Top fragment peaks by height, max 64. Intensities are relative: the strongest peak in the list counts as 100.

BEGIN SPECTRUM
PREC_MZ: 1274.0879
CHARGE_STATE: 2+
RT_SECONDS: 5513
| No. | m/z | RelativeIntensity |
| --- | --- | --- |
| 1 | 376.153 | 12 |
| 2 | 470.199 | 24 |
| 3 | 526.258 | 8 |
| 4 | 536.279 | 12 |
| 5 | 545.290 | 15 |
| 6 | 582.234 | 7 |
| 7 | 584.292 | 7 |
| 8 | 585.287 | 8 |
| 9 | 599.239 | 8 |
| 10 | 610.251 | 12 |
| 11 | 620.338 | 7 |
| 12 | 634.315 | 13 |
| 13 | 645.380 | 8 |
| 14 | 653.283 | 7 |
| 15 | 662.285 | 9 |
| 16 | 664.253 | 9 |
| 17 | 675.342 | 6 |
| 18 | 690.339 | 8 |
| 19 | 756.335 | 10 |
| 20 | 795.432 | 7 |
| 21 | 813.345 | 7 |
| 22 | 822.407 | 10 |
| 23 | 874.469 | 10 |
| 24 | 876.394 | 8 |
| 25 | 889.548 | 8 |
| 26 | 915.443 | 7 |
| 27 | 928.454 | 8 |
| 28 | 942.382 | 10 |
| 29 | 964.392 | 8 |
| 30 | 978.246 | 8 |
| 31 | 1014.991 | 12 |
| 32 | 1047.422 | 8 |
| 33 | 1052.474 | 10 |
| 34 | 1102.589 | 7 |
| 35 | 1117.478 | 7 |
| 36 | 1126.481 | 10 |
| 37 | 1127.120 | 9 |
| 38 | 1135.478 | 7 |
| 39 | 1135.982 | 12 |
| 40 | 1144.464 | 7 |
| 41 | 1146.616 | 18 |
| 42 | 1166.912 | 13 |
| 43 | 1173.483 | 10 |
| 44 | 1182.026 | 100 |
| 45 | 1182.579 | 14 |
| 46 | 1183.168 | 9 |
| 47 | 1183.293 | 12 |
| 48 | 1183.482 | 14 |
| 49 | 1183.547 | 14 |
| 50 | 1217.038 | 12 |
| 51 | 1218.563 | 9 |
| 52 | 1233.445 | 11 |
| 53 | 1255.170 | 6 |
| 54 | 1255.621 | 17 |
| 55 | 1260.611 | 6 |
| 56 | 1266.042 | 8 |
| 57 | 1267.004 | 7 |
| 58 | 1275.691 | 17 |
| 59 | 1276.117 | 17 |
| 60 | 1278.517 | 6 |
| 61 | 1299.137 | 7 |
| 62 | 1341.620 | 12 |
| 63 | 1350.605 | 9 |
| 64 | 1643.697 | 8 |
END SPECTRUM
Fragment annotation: y10 at 1146.616, y11 at 1275.691, y21++ at 1182.026, b6 at 584.292, b8 at 756.335
Sequence: AIPAGC[Propionamide]GDEEEEEEESILDTVLK (0.60)

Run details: Source organism: Homo sapiens. Sample details: material: cerebral cortex; clinical group: chronic traumatic encephalopathy; extract: sarkosyl-insoluble fraction. Digestion protease: trypsin. Run on timsTOF Pro.